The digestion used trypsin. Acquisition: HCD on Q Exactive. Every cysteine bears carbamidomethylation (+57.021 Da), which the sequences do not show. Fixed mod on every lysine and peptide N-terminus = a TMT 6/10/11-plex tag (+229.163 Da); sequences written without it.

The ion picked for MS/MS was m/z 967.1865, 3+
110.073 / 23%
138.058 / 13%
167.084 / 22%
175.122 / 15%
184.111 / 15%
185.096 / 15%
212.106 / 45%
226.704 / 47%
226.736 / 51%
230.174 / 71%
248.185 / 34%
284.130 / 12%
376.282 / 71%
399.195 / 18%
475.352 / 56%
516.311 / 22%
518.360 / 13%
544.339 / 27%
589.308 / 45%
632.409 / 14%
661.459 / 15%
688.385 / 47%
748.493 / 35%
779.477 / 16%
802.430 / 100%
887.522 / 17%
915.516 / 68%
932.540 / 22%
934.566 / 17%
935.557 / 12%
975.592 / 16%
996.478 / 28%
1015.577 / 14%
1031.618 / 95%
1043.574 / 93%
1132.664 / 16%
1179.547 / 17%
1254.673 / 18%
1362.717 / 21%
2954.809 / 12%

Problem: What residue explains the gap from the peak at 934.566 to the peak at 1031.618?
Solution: A gap of 97.052 fits proline (P), residue mass 97.053.

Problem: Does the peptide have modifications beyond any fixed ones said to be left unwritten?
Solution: No, nothing to report.

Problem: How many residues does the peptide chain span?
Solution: Residue count: 23.

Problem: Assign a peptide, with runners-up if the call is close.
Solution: EETVNLQPNPSVDDTPGESSVVK (confidence 0.99)

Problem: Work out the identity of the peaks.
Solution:
- 167.084: int PS-H2O
- 184.111: int PN-CO
- 185.096: int PS
- 212.106: int PN
- 230.174: intact tag
- 284.130: int PGE
- 376.282: y1
- 399.195: int PSVD
- 475.352: y2
- 516.311: y8(2+)
- 589.308: b3
- 661.459: y4
- 688.385: b4
- 748.493: y5
- 802.430: b5
- 887.522: a6
- 915.516: b6
- 934.566: y7
- 935.557: y7 iso1
- 1015.577: a7
- 1031.618: y8
- 1043.574: b7
- 1132.664: y9
- 1254.673: b9
- 1362.717: y11

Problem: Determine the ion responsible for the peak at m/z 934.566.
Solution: At m/z 934.566: y7, corresponding to the last 7 residues (GESSVVK), charge 1+.